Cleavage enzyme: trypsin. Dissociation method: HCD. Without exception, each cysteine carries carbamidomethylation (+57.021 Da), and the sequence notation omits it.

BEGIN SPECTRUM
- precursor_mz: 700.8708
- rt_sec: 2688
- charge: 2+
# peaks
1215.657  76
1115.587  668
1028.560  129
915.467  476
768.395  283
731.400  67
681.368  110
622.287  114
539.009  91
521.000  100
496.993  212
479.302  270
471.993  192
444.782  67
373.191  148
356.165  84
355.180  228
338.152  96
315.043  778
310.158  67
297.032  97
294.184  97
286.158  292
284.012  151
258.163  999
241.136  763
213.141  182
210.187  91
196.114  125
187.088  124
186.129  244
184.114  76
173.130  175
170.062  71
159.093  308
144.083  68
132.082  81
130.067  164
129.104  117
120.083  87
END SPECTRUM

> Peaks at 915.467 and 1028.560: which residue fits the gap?
A residue mass of 113.084, that of leucine or isoleucine (L/I), matches the observed gap of 113.093.

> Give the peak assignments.
y2 +FK: 294.184
y4 +GK: 479.302
y6 +SD: 681.368
y7 +S: 768.395
y8 +F: 915.467
y9 +I: 1028.560
y10 +S: 1115.587
b2 +WV: 286.158
b3 +S: 373.191
y1-H2O: 129.104
b3-H2O: 355.180
a2: 258.163
F immonium: 120.083
W immonium: 159.093

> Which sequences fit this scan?
#1 WVSIFSSDGKFK: 99%

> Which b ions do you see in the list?
b2 and b3.

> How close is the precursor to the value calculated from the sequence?
With a calculated m/z of 700.8641, the error comes to +9.6 ppm.